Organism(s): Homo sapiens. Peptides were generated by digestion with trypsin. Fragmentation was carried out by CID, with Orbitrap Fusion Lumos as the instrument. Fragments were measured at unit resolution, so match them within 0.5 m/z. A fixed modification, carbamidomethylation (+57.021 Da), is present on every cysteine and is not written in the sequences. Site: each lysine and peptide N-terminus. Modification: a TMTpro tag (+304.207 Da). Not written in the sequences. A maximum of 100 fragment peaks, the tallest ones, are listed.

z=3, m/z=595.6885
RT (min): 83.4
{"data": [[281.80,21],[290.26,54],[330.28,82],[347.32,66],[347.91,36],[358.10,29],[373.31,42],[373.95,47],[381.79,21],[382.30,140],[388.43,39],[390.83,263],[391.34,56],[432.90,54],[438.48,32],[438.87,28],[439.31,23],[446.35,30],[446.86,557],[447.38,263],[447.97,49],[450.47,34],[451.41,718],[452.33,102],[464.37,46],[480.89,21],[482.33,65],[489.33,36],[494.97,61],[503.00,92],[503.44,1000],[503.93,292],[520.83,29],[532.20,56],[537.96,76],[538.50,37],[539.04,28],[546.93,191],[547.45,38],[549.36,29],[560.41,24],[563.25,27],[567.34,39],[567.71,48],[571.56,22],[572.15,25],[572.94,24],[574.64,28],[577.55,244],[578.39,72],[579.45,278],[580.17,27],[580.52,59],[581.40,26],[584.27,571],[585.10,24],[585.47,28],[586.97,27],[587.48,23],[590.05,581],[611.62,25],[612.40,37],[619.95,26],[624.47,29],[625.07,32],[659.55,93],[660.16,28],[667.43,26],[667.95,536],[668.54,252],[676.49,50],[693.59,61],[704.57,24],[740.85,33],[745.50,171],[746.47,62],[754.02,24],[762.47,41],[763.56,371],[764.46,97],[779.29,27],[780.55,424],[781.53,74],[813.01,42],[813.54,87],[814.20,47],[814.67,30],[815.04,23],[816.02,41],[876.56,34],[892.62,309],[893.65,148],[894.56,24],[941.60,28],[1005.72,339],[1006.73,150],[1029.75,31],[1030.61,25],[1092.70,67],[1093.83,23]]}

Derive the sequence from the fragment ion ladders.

The precursor m/z of 595.6885 at charge 3+ translates to a neutral mass of 1784.044 Da.

y ladder (C-terminus first), start = water + proton (19.018):
y1 451.41: +432.39 = K(+304.21)
y2 579.45: +128.04 = Q
y3 693.59: +114.14 = N
y4 780.55: +86.96 = S
From the last y ion to the whole peptide (MH+): 1004.50 = a gap of unknown composition

For the b series, read from the N-terminus and start from a proton (1.007):
b(n) 745.50: +744.49 = a gap of unknown composition
b(n) 892.62: +147.12 = F
b(n) 1005.72: +113.10 = L/I
b(n) 1092.70: +86.98 = S
From the last b ion to the whole peptide (MH+ - H2O): 674.34 = a gap of unknown composition

Result: (744.49 Da)FLSNQK, incomplete where a mass is shown. Each L may be isoleucine.

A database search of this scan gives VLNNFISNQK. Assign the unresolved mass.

744.49 = [+304.2071]-VLNN (calculated 744.445)
The whole peptide comes to 1784.044 Da, against 1784.044 measured.

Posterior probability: 0.99
Identified fragments:
- y1, 451.41
- y2, 579.45
- y3, 693.59
- y4, 780.55
- y4 2+, 390.83
- b4, 745.50
- b5, 892.62
- b5 2+, 446.86
- b6, 1005.72
- b6 2+, 503.44
- b7, 1092.70
- b7 2+, 546.93
- b9 2+, 667.95
- y4-NH3, 763.56
- precursor-H2O 3+, 590.05
- y1 13C, 452.33
- b4 13C, 746.47
- y4-NH3 13C, 764.46
- y4 13C, 781.53
- b6 13C, 1006.73
- b7 13C, 1093.83